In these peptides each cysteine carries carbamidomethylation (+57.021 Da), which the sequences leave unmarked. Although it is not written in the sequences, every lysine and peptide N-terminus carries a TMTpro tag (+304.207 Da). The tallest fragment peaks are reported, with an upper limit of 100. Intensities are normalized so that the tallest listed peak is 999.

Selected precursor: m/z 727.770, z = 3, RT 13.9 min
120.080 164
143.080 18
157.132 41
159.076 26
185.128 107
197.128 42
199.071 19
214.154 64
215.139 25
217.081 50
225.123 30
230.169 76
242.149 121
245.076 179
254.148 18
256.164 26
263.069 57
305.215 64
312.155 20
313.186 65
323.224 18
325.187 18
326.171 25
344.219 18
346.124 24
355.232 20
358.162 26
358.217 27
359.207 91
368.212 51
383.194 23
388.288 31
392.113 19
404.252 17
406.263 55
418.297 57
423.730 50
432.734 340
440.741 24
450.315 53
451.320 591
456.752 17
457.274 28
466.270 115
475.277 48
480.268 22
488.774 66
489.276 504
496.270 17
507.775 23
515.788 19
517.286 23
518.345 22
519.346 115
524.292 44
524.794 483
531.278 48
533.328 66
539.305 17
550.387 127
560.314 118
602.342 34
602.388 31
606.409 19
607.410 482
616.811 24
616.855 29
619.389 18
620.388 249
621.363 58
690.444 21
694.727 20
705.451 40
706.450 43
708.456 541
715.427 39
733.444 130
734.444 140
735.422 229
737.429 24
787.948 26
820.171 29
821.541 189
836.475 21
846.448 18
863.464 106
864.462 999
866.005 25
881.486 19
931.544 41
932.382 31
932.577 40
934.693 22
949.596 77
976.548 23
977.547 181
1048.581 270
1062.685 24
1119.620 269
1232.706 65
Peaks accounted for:
y1 +K	451.320
y2 +V	550.387
y3 +G	607.410
y4 +T	708.456
y5 +I	821.541
y6 +Q	949.596
y7 +L	1062.685
b1 +T	406.263
b2 +L	519.346
b3 +T	620.388
b4 +D	735.422
b5 +E	864.462
b6 +L	977.547
b7 +A	1048.581
b8 +A	1119.620
b9 +L	1232.706
y4-H2O	690.444
y6-NH3	932.577
y11-NH3²⁺	715.427
b3-H2O	602.388
b5-H2O	846.448
internal AA	143.080
internal LA-CO	157.132
internal TG	159.076
internal LA	185.128
internal LT-H2O	197.128
internal TD-H2O	199.071
internal LQ-CO	214.154
internal LT	215.139
internal TD	217.081
internal LQ	242.149
internal DE	245.076
internal LAA	256.164
internal ALQ	313.186
internal TDE	346.124
internal LQI	355.232
internal DEL	358.162
tag ion	305.215
Candidate peptides: {"TLTDELAALQITGVK": "99%"}
PTMs: only the fixed ones
Molecular formula: C85[13C]14H171N19[15N]4O30
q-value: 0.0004
Neutral mass: 2180.288 Da
Residues the ladder does not order: none

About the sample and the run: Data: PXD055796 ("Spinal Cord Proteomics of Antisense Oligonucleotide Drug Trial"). The biological source of the sample is Homo sapiens. Post-mortem spinal cord tissue from C9orf72 ALS patients treated with the antisense oligonucleotide BIIB078, untreated C9orf72 ALS cases and controls was profiled by global proteomics to assess target engagement and proteome changes. Samples were TMT-multiplexed in two batches, each fractionated offline by high-pH reversed-phase chromatography. Recorded for this sample: run type: fraction series; material: spinal cord tissue; extract: high-pH reversed-phase peptide fraction; fraction: 05. Proteins were digested with trypsin. Acquisition details: instrument Orbitrap Astral, fragmentation HCD.